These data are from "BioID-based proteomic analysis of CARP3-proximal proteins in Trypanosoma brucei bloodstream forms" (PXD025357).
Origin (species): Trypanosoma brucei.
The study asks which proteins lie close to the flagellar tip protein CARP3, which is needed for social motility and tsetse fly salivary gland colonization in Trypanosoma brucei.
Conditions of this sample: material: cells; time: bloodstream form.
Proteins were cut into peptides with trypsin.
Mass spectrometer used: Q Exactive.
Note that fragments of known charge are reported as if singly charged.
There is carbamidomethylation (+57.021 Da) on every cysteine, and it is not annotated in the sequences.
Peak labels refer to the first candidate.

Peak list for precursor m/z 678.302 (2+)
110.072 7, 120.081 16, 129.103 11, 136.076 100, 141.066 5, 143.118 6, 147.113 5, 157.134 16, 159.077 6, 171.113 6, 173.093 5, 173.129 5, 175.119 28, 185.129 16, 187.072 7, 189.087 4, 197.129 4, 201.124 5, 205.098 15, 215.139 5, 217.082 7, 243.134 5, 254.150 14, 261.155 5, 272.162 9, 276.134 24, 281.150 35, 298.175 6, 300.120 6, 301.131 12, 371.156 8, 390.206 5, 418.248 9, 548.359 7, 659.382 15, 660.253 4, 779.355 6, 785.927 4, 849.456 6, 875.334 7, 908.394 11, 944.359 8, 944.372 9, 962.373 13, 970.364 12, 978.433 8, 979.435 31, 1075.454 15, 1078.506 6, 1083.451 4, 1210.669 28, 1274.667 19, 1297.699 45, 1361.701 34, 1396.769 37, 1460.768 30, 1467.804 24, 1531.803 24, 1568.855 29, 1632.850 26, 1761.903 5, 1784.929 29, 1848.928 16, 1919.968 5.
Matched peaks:
- 281.150: y2 +YV
- 187.072: b2 +AD
- 660.253: b6
- 875.334: b8 +SQ
- 962.373: b9 +S
- 1075.454: b10 +L
- 944.359: b9-H2O
- 159.077: a2
- 136.076: Y immonium
Candidate peptides:
1. ADDDKDSQSLYV (0.80)
2. other (0.20)